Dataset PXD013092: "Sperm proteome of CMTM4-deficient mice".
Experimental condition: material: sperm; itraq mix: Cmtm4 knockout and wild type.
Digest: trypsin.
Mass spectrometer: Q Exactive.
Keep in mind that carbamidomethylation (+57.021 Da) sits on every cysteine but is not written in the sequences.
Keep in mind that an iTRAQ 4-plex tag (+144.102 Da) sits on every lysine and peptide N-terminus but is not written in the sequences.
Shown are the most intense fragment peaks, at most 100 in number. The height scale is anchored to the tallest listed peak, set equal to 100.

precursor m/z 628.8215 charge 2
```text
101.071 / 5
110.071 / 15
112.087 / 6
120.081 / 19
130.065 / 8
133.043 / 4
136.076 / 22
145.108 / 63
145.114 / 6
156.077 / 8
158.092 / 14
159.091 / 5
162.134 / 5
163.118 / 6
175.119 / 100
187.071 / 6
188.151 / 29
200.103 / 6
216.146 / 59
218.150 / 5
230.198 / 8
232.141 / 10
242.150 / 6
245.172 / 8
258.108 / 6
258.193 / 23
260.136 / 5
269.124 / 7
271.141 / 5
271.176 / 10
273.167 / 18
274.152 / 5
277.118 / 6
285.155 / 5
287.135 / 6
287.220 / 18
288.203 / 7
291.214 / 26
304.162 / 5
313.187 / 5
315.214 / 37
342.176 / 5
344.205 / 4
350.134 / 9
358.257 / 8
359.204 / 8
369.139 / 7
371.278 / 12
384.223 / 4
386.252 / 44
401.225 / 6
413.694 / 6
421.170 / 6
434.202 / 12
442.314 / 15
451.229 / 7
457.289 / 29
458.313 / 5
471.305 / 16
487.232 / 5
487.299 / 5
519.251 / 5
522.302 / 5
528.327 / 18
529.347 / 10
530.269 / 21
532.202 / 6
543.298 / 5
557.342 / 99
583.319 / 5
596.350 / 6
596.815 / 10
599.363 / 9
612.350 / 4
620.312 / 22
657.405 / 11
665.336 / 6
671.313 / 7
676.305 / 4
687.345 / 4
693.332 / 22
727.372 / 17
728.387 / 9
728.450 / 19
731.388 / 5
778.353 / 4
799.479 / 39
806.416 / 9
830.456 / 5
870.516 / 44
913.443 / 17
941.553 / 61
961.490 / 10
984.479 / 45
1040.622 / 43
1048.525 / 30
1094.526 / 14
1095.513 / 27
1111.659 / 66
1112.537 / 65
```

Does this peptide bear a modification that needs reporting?
No, nothing to report.

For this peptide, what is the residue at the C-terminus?
It is arginine (R).

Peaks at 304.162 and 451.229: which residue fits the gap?
The residue mass of phenylalanine (F) is 147.068, which matches the gap of 147.067.

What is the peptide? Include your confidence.
QAIYDAFER (98%)

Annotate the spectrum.
175.119: y1
145.108: whole tag
984.479: y8
457.289: b3
620.312: prec-NH3(2+)
136.076: Imm-Y
120.081: Imm-F
273.167: b1
913.443: y7
158.092: y1-NH3
434.202: y3-NH3
806.416: b6
350.134: internal-YDA
245.172: a1
451.229: y3
112.087: Imm-R-NH3
287.135: y2-NH3
304.162: y2
101.071: Imm-Q
344.205: b2

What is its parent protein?
Protein ABHD18 (Abhd18, Q8C1A9), residues 449 to 457.